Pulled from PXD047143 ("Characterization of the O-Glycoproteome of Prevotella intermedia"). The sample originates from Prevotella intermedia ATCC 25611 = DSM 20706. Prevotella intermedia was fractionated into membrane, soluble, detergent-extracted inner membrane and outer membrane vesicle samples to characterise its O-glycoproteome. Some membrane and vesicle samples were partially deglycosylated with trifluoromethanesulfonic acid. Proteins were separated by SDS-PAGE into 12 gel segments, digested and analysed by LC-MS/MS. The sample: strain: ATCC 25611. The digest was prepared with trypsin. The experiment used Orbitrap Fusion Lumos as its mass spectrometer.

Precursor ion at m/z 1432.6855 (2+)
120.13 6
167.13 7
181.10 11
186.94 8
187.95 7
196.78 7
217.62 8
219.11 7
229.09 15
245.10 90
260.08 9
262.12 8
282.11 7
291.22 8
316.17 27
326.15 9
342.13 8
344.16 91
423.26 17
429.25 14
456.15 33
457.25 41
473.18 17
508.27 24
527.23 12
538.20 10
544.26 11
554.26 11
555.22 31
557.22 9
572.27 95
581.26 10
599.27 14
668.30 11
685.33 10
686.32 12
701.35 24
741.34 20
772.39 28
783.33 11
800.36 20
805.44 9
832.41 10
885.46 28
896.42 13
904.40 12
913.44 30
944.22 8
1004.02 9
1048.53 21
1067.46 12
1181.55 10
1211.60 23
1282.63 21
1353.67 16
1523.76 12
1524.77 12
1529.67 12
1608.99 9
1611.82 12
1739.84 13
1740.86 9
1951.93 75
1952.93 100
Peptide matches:
1. NNPM[Oxidation]VIDIPDESGIAAYYLAYDYLK (99%)
Molecular formula: C131H194N28O42S
Precursor mass error: -2.2 ppm
Bonds covered: 15 of 24
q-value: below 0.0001
Neutral mass: 2863.356 Da
Residues the ladder does not order: V5-I6, P9-D10, E11-I14, Y21-D22, Y23-K25
Assignments:
1952.93	y17 isotope
572.27	PM[Oxidation]VID internal
344.16	PM[Oxidation]V internal
1951.93	y17
457.25	PM[Oxidation]VI internal
456.15	b4-NH3
555.22	b5-NH3
913.44	b8
772.39	y6
885.46	y7
701.35	y5
1211.60	y9
1048.53	y8
1282.63	y10
800.36	b7
423.26	y3
473.18	b4
1353.67	y11
229.09	b2
599.27	PDESGI internal
1739.84	y15
896.42	b8-NH3
783.33	b7-NH3
668.30	b6-NH3
685.33	b6
326.15	b3
342.13	PDE internal